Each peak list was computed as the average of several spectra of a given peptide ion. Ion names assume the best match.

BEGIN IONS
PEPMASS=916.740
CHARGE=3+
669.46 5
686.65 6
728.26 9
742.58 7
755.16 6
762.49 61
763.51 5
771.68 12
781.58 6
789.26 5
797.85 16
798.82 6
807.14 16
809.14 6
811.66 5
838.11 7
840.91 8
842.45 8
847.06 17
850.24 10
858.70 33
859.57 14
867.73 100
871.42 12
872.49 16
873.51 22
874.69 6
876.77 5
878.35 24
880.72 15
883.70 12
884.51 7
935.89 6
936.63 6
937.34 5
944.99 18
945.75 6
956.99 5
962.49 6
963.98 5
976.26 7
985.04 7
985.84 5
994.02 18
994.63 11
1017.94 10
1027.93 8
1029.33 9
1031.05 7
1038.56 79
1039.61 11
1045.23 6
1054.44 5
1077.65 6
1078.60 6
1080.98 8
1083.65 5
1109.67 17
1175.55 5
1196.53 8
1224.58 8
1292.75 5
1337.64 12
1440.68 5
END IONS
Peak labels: y7 at 762.49, y9 +FE at 1038.56, y10 +A at 1109.67, b6 at 742.58, b10 at 1224.58, b11 +I at 1337.64, y8-H2O at 873.51, b13-H3PO4++ at 728.26, b14-H3PO4++ at 771.68, b15-H3PO4++ at 807.14, b15-H2O++ at 847.06, b16-H3PO4++ at 880.72, b17-H3PO4++ at 944.99, b19-H3PO4++ at 1029.33, y7 13C at 763.51, y8-H2O 13C at 874.69, y9 13C at 1039.61
Assignment: AYHEQLS[+79.9663]VSEITNSAFEPANMMAK
How sure: 65%
Alternative assignments: AYHEQLSVS[+79.9663]EITNSAFEPANMMAK - 25%; other - 10%
The fragments leave the site open.

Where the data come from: The sample material stems from Plasmodium falciparum. Fragmentation method: CID. The fragment scans are low resolution (about ±0.5 m/z).